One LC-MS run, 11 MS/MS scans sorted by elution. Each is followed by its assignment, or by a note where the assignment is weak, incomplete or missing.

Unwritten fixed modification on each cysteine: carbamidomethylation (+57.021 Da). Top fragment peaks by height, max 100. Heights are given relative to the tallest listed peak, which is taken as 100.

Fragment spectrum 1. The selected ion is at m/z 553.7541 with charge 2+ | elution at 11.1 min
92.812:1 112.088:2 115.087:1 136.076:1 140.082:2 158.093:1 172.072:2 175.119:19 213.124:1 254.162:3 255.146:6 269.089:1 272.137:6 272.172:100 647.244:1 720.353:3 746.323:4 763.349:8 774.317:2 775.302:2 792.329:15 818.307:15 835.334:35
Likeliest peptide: (carb)-QNYDRDPR [possible]
Assignments: R-NH3 immonium 112.09 | Y immonium 136.08 | y1-NH3 158.09 | b1 172.07 | y1 175.12 | y2-H2O 254.16 | y2-NH3 255.15 | b2-NH3 269.09 | int(DR) 272.14 | y2 272.17 | b6-NH3 818.31 | b6 835.33

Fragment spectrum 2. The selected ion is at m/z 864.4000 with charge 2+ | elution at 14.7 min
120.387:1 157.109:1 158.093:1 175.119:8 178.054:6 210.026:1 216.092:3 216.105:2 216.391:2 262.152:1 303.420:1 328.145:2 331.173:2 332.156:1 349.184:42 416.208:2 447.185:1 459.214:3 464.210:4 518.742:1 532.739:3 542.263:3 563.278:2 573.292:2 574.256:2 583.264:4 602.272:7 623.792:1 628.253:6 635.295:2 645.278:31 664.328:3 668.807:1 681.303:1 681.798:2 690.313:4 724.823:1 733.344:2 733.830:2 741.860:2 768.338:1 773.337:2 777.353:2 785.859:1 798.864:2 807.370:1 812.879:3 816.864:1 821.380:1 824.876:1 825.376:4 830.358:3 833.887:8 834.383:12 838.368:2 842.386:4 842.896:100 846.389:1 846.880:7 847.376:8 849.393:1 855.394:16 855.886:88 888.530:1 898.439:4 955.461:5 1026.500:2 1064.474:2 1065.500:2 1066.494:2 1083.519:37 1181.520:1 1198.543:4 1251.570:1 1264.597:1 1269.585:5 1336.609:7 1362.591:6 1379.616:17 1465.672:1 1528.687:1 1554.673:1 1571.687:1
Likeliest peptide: (carb)-AMGRADGAGPHTVDSSR [likely]
Assignments: y1-H2O 157.11 | y1-NH3 158.09 | y1 175.12 | y2 262.15 | y3-H2O 331.17 | y3-NH3 332.16 | y3 349.18 | int(MGRA) 416.21 | y4-NH3 447.19 | b4 459.21 | y4 464.21 | b11++ 532.74 | y11++ 542.26 | y5 563.28 | b12-H2O++ 574.26 | b12++ 583.26 | b13-H2O++ 623.79 | b6-NH3 628.25 | y13++ 635.30 | b6 645.28 | y6 664.33 | b14-H2O++ 681.30 | b14-NH3++ 681.80 | b14++ 690.31 | b15-H2O++ 724.82 | y15-NH3++ 733.34 | b15++ 733.83 | y15++ 741.86 | b16-H2O++ 768.34 | b8 773.34 | y16-NH3++ 798.86 | y16++ 807.37 | b9 830.36 | p-H2O++ 855.39 | p-NH3++ 855.89 | y8 898.44 | y9 955.46 | y10 1026.50 | b11 1064.47 | y11-H2O 1065.50 | y11-NH3 1066.49 | y11 1083.52 | y12-NH3 1181.52 | y12 1198.54 | y13-H2O 1251.57 | b13 1264.60 | y13 1269.59 | b14-NH3 1362.59 | b14 1379.62 | y15-NH3 1465.67

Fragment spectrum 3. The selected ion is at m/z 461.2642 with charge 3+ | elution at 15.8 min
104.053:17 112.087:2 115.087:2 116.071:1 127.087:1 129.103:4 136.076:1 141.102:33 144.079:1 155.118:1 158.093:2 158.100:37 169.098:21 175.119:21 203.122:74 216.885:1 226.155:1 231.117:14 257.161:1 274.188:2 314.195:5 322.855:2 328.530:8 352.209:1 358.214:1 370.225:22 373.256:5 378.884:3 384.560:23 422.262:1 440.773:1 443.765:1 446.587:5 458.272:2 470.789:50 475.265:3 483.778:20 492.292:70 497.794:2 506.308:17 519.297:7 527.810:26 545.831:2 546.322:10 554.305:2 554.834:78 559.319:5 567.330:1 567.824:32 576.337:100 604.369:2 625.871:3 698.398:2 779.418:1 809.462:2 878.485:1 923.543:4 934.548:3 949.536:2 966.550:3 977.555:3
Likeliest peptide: MVPAPK(carb)RGEVVR [probable]
Molecular formula: C59H104N20O16S
Mass error: +3.5 ppm
Matched intensity: 63%
Assignments: M immonium 104.05 | R-NH3 immonium 112.09 | int(PA-CO) 141.10 | y1-NH3 158.09 | int(PA) 169.10 | y1 175.12 | a2 203.12 | b2 231.12 | y2-NH3 257.16 | y2 274.19 | y9+++ 352.21 | y6++ 358.21 | y3 373.26 | y10+++ 384.56 | y7++ 443.77 | y8-NH3++ 483.78 | y8++ 492.29 | y9-NH3++ 519.30 | y9++ 527.81 | y5 559.32 | y10-H2O++ 567.33 | y10-NH3++ 567.82 | y10++ 576.34 | y11++ 625.87 | y6-NH3 698.40 | y8-NH3 966.55

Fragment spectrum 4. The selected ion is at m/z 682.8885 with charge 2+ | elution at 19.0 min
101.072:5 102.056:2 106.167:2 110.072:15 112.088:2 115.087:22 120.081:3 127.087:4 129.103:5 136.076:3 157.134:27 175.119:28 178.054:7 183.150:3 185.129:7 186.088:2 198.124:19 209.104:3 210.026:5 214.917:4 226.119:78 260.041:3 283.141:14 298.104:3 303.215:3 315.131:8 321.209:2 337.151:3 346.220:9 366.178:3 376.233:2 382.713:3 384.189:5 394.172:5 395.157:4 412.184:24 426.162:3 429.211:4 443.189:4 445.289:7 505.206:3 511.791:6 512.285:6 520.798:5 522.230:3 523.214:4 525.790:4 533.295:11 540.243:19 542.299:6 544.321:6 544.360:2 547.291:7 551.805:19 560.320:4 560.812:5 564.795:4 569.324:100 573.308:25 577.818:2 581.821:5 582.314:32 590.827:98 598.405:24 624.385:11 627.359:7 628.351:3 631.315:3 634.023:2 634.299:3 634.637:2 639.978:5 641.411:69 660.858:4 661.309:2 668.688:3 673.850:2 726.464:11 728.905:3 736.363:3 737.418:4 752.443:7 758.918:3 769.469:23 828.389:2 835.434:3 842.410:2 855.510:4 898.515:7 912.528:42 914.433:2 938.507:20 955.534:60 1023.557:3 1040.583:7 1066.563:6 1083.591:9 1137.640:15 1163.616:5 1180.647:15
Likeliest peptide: AIPQGEQPVVK(carb)R [probable]
Molecular formula: C59H101N19O18
Mass error: +3.8 ppm
Matched intensity: 57%
Assignments: Q immonium 101.07 | E immonium 102.06 | R-NH3 immonium 112.09 | a2 157.13 | y1 175.12 | b2 185.13 | int(QG) 186.09 | int(PQ-CO) 198.12 | int(PQ) 226.12 | int(PQG) 283.14 | int(QGE) 315.13 | y2 346.22 | int(PQGE) 412.18 | int(QGEQ) 443.19 | y3 445.29 | y9-H2O++ 533.30 | int(PQGEQ) 540.24 | y9++ 542.30 | y4 544.36 | y10-H2O++ 581.82 | y10-NH3++ 582.31 | y10++ 590.83 | y5-NH3 624.39 | y5 641.41 | y6-NH3 752.44 | y6 769.47 | y7 898.52 | y8-NH3 938.51 | y8 955.53 | y9-NH3 1066.56 | y9 1083.59 | y10-NH3 1163.62 | y10 1180.65

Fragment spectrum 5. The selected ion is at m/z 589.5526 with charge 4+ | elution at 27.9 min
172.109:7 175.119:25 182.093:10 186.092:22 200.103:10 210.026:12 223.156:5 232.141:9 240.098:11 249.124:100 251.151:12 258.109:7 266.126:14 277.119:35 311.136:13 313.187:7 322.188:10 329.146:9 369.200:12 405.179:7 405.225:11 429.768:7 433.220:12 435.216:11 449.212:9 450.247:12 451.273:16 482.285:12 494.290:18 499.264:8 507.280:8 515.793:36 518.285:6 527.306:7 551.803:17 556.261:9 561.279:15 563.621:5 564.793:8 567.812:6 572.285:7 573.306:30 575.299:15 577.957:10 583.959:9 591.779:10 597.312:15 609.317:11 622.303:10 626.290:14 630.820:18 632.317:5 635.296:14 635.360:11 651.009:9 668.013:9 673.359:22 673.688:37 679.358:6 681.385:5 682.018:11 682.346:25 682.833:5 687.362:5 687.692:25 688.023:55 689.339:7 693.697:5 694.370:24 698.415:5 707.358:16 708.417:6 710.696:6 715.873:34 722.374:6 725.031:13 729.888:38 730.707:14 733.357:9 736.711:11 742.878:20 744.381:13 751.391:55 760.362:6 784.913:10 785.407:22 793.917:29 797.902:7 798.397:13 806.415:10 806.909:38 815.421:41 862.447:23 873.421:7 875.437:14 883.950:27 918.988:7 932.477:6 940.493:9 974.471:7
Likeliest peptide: FEQALHQAGLDDESVK(carb)NRVR [probable]
Molecular formula: C99H159N33O34
Mass error: +3.6 ppm
Matched intensity: 42%
Assignments: y1 175.12 | a2 249.12 | b2 277.12 | int(EQA-H2O) 311.14 | int(QAL) 313.19 | int(ALH) 322.19 | int(EQA) 329.15 | b3 405.18 | int(QALH) 450.25 | y7++ 451.27 | y8-NH3++ 507.28 | y8++ 515.79 | y4-NH3 527.31 | y9-NH3++ 564.79 | y9++ 573.31 | y10-NH3++ 622.30 | y10++ 630.82 | y17+++ 651.01 | y11++ 687.36 | y18+++ 693.70 | y12-NH3++ 707.36 | y12++ 715.87 | y19+++ 736.71 | y13-NH3++ 742.88 | y13++ 751.39 | y14-H2O++ 806.42 | y14-NH3++ 806.91 | y14++ 815.42 | y15-NH3++ 875.44 | y15++ 883.95 | y16++ 940.49

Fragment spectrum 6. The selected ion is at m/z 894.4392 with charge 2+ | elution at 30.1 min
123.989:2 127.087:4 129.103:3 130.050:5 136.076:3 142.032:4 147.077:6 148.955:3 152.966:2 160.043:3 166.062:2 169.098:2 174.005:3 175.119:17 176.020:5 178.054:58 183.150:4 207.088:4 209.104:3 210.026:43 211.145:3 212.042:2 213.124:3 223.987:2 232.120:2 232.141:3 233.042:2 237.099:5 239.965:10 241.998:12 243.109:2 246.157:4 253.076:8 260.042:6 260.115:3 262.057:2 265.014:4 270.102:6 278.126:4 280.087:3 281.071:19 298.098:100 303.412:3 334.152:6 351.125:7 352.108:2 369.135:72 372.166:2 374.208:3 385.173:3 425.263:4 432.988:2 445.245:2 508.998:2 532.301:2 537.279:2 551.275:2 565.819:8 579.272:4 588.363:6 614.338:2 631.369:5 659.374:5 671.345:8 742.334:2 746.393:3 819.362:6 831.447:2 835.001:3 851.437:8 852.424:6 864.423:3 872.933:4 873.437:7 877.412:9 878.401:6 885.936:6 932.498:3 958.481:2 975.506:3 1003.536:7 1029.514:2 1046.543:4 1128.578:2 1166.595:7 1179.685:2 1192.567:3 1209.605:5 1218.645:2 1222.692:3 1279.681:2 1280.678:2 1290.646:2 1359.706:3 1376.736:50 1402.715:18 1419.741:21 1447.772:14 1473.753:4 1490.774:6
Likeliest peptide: CHAPIYATQDVWK(carb)R [probable]
Molecular formula: C79H118N24O22S
Mass error: +3.6 ppm
Matched intensity: 39%
Assignments: Y immonium 136.08 | y1 175.12 | a2 270.10 | b2-H2O 280.09 | b2 298.10 | b3-H2O 351.13 | b3 369.14 | int(PIY) 374.21 | int(APIY) 445.25 | y3 532.30 | a5 551.28 | b5 579.27 | y4-NH3 614.34 | y4 631.37 | b6 742.33 | y5 746.39 | y7-NH3 958.48 | y7 975.51 | y8-NH3 1029.51 | y8 1046.54 | y9-NH3 1192.57 | y9 1209.61 | y11-NH3 1402.72 | y11 1419.74 | y12-NH3 1473.75 | y12 1490.77

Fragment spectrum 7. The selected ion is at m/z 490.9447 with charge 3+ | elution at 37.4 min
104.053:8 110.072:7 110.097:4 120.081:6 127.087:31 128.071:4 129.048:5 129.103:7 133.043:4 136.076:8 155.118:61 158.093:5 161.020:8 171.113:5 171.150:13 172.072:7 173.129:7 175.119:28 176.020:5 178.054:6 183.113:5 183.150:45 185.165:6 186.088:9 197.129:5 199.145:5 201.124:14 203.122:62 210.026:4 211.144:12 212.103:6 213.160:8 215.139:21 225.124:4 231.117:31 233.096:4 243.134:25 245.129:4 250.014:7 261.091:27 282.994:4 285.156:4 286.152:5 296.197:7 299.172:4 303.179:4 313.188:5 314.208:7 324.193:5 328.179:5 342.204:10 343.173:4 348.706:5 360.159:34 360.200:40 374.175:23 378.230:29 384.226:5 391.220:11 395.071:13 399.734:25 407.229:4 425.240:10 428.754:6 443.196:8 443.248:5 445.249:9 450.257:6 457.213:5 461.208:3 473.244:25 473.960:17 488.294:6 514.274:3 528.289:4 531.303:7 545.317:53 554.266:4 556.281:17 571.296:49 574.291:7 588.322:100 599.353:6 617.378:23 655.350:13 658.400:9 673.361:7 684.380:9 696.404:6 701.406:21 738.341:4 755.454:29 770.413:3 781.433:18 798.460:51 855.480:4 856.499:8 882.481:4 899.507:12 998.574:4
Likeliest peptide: VMELVTPIGK(carb)GQR [probable]
Molecular formula: C63H111N19O19S
Mass error: +6.7 ppm
Matched intensity: 62%
Assignments: M immonium 104.05 | y1-NH3 158.09 | int(IG) 171.11 | int(VT-CO) 173.13 | y1 175.12 | int(VT-H2O) 183.11 | int(PI-CO) 183.15 | int(LV-CO) 185.17 | int(GQ) 186.09 | int(VT) 201.12 | a2 203.12 | int(PI) 211.14 | int(LV) 213.16 | int(EL-CO) 215.14 | int(EL-H2O) 225.12 | b2 231.12 | int(ME-CO) 233.10 | int(EL) 243.13 | int(ME) 261.09 | y2-NH3 286.15 | int(LVT-H2O) 296.20 | y2 303.18 | int(LVT) 314.21 | int(ELV-H2O) 324.19 | int(ELV) 342.20 | y3-NH3 343.17 | b3 360.16 | y3 360.20 | int(MEL) 374.18 | y7-NH3++ 391.22 | y7++ 399.73 | int(ELVT) 443.25 | a4 445.25 | y8++ 450.26 | b4 473.24 | y4-NH3 514.27 | y4 531.30 | y5-NH3 571.30 | y5 588.32 | b6-H2O 655.35 | b6 673.36 | y6-NH3 684.38 | y6 701.41 | b7 770.41 | y7-NH3 781.43 | y7 798.46 | y8-NH3 882.48 | y8 899.51 | y9 998.57

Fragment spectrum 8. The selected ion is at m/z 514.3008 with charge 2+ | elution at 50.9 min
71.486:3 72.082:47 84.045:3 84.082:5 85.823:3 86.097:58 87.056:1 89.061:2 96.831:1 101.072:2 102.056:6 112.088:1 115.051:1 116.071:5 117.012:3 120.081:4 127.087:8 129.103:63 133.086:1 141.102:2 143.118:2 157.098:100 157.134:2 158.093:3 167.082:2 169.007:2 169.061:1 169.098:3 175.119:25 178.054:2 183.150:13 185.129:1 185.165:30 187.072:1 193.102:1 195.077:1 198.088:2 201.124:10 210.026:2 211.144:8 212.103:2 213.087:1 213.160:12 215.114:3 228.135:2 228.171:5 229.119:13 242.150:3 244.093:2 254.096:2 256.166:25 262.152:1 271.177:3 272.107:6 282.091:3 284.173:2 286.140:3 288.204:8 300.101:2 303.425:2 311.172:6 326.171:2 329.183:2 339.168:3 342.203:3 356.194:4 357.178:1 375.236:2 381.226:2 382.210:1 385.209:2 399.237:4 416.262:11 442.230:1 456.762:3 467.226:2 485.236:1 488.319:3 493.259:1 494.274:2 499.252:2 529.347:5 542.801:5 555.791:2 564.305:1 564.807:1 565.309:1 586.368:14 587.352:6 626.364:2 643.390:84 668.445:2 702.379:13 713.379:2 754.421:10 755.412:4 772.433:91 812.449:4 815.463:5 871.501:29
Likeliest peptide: (carb)-LVEGGLQIR [probable]
Molecular formula: C44H78N14O14
Mass error: +4.7 ppm
Matched intensity: 75%
Assignments: V immonium 72.08 | E-H2O immonium 84.05 | L/I immonium 86.10 | int(GG-CO) 87.06 | Q immonium 101.07 | E immonium 102.06 | R-NH3 immonium 112.09 | int(GG) 115.05 | a1 129.10 | b1 157.10 | y1-NH3 158.09 | int(EG-H2O) 169.06 | y1 175.12 | int(EG) 187.07 | int(VE-CO) 201.12 | int(GGL) 228.14 | a2 228.17 | int(VE) 229.12 | int(LQ) 242.15 | int(EGG) 244.09 | b2 256.17 | y2-NH3 271.18 | int(VEG) 286.14 | y2 288.20 | int(GGLQ) 356.19 | int(EGGL) 357.18 | b3 385.21 | y3-NH3 399.24 | y3 416.26 | b4 442.23 | b5 499.25 | y4 529.35 | y5 586.37 | y6-NH3 626.36 | y6 643.39 | y7-H2O 754.42 | y7-NH3 755.41 | y7 772.43 | y8 871.50

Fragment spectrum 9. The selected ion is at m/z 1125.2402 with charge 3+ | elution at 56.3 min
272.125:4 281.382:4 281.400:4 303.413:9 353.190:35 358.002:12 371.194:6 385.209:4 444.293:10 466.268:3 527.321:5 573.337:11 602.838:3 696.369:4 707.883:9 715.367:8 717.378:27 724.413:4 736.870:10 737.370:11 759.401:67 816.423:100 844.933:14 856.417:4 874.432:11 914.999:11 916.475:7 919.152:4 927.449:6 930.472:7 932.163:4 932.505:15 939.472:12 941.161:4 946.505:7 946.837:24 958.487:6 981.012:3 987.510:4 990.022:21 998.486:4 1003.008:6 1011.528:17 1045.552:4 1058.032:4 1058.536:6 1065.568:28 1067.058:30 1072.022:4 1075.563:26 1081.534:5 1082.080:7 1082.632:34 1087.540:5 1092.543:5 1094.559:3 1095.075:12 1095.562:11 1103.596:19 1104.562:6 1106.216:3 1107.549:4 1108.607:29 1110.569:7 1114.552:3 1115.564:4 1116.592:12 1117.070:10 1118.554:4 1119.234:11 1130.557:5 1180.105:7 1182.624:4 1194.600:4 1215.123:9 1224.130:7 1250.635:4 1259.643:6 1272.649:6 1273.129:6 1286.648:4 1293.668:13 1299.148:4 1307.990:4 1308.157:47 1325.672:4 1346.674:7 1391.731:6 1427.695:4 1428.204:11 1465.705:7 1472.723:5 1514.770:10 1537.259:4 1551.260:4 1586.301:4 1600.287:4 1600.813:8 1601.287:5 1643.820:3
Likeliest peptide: VSTTLYFDAPEPPRREPWLMLN(deam)GEEGLVR [probable]
Molecular formula: C152H233N39O46S
Mass error: +5.2 ppm
Matched intensity: 32%
Assignments: b4-H2O 371.19 | y4 444.29 | y5 573.34 | y7 759.40 | y8-H2O 856.42 | y8 874.43 | b8 927.45 | b16++ 930.47 | y9 987.51 | b9 998.49 | y18-NH3++ 1067.06 | y18++ 1075.56 | y10 1118.55 | p-H2O+++ 1119.23 | y20-NH3++ 1180.11 | y21-H2O++ 1215.12 | y21++ 1224.13 | b21++ 1250.64 | y22-H2O++ 1272.65 | y22-NH3++ 1273.13 | b22-H2O++ 1299.15 | b22++ 1308.16 | y23-NH3++ 1346.67 | y24-H2O++ 1427.70 | y24-NH3++ 1428.20 | b25++ 1465.71 | y13 1514.77 | b28++ 1600.29 | y14 1643.82

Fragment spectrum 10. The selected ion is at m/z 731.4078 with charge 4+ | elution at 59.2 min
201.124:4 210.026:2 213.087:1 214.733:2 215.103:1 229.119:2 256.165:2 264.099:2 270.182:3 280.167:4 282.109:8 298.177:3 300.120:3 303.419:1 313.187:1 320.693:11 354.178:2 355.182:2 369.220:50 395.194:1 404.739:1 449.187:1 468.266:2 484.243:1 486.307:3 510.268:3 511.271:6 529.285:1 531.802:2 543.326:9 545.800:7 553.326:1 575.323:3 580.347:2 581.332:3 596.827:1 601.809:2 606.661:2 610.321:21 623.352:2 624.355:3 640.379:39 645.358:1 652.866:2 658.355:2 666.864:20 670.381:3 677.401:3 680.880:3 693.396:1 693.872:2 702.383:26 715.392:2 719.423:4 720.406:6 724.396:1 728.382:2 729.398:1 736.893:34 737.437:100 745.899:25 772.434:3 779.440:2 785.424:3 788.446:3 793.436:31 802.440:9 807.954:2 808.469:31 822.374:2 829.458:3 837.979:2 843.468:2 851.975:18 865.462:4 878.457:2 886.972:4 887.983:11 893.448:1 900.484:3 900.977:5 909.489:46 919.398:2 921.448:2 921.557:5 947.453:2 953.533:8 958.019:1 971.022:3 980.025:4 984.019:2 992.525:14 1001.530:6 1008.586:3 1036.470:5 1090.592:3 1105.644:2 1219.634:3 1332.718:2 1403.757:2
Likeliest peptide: K(carb)GWRVPSVHELASLVDPSIAPPGPTLR [likely] or (carb)-KGWRVPSVHELASLVDPSIAPPGPTLR [unlikely]
Positional isomers that this scan does not fully resolve.
Assignments (best match): int(SL) 201.12 | int(DP) 213.09 | int(VD) 215.10 | int(PSI-H2O) 280.17 | int(DPS-H2O) 282.11 | int(PSI) 298.18 | int(DPS) 300.12 | y6++ 320.69 | y7++ 369.22 | y8++ 404.74 | b8-H2O++ 468.27 | y4 486.31 | y5 543.33 | b9++ 545.80 | y11++ 553.33 | b10-NH3++ 601.81 | b16+++ 606.66 | b10++ 610.32 | y6-NH3 623.35 | y6 640.38 | b11-NH3++ 658.36 | b11++ 666.86 | b5 670.38 | b12-NH3++ 693.87 | b12++ 702.38 | y7-H2O 719.42 | y7-NH3 720.41 | b20+++ 729.40 | b13-H2O++ 736.89 | y7 737.44 | b13++ 745.90 | b14-H2O++ 793.44 | b14++ 802.44 | y8 808.47 | b15-NH3++ 843.47 | b15++ 851.98 | b16-H2O++ 900.48 | b16-NH3++ 900.98 | b16++ 909.49 | y9 921.56 | b8 953.53 | b17++ 958.02 | b18-H2O++ 992.53 | b18++ 1001.53 | y10 1008.59 | b9 1090.59 | y11 1105.64 | b10 1219.63 | b11 1332.72 | b12 1403.76

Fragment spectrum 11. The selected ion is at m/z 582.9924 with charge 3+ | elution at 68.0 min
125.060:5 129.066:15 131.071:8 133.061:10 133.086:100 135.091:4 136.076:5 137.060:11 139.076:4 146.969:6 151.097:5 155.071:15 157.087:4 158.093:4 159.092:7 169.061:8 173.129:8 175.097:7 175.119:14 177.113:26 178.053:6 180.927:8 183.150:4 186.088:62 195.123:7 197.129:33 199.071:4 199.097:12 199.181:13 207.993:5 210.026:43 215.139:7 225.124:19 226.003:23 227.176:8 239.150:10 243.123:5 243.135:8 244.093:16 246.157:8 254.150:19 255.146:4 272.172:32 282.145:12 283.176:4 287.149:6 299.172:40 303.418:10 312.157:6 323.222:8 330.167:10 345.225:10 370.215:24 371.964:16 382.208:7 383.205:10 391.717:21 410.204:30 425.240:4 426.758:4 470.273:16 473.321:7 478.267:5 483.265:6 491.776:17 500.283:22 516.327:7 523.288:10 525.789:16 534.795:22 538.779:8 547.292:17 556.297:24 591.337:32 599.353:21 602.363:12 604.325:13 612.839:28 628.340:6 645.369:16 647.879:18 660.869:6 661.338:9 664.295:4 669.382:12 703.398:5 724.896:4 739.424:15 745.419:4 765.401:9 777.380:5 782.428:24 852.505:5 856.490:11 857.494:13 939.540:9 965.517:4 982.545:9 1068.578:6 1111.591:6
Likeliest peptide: DQYSLGLLGSLVVEPR isolated at M+1 [probable]
Molecular formula: C78H128N20O25
Matched intensity: 12%
Assignments: Y immonium 136.08 | y1-NH3 158.09 | y1 175.12 | b2 244.09 | y2-NH3 255.15 | y2 272.17 | y3-H2O 383.21 | y4 500.28 | y5 599.35 | b6 664.30 | b7 777.38 | y8 856.49 | y8 13C 857.49

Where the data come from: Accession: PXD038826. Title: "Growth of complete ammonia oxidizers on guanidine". Material from Candidatus Nitrospira inopinata was analysed. Proteomics of the comammox bacterium Nitrospira inopinata grown on guanidine or ammonium as sole substrate. The design compares protein expression between the two substrate treatments, with replicate cultures. The protein sample was treated with trypsin for digestion. Instrument: Q Exactive HF, HCD.